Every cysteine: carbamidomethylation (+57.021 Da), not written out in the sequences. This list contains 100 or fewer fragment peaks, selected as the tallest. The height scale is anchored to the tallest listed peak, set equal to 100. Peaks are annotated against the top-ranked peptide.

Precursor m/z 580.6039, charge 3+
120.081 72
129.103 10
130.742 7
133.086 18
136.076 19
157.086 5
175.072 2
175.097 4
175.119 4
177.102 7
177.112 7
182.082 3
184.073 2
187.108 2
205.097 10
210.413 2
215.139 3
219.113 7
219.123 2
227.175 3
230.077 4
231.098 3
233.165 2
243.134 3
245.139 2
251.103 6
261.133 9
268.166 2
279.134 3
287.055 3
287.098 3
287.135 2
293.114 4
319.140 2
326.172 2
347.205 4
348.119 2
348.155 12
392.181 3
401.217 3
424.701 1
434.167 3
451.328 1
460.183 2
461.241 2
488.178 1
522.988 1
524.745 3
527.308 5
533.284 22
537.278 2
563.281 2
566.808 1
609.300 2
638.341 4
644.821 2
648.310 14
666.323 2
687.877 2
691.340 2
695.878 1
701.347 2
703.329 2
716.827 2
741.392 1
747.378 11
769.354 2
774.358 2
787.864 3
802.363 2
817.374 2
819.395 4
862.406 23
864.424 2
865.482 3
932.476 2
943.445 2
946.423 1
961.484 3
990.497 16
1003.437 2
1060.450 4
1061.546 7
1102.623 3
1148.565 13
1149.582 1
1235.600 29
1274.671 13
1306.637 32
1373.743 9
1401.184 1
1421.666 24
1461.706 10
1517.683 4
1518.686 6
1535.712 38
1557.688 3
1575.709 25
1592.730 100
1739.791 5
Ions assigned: 175.119 y1 +R | 347.205 y3 +TA | 533.284 y4 +W | 648.310 y5 +D | 747.378 y6 +V | 862.406 y7 +D | 990.497 y8 +K | 1061.546 y9 +A | 1148.565 y10 +S | 1235.600 y11 +S | 1306.637 y12 +A | 1421.666 y13 +D | 1535.712 y14 +N | 1592.730 y15 +G | 205.097 b2 +FG | 319.140 b3 +N | 434.167 b4 +D | 609.300 y11-18^2 | 644.821 y12-18^2 | 1518.686 y14-17 | 1575.709 y15-17 | 787.864 y15-18^2 | 488.178 b5-17 | 177.102 a2 | 1739.791 prec | 175.072 int. SS | 230.077 int. ND | 287.098 int. GND | 120.081 Imm-F
Best match: FGNDASSAKDVDWTAR
Assignment confidence: 99%
Modifications: none; Chemical formula: C74H110N22O27; Monoisotopic mass: 1738.7911 Da; Precursor error: -0.7 ppm; Backbone bonds with an ion: 14 of 15; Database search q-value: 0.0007; Protein's organism: Homo sapiens; Observed mass: 1738.790 Da; Residues whose order the peaks leave open: T14-A15

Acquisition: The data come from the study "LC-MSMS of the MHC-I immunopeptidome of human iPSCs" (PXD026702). The material is from Homo sapiens. Experimental condition: strain: Fibro-iPSC; material: cells; treatment: untreated; extract: MHC class I immunoprecipitation (W6/32). Digestion: none; peptides measured without protease treatment. Recorded on Q Exactive HF.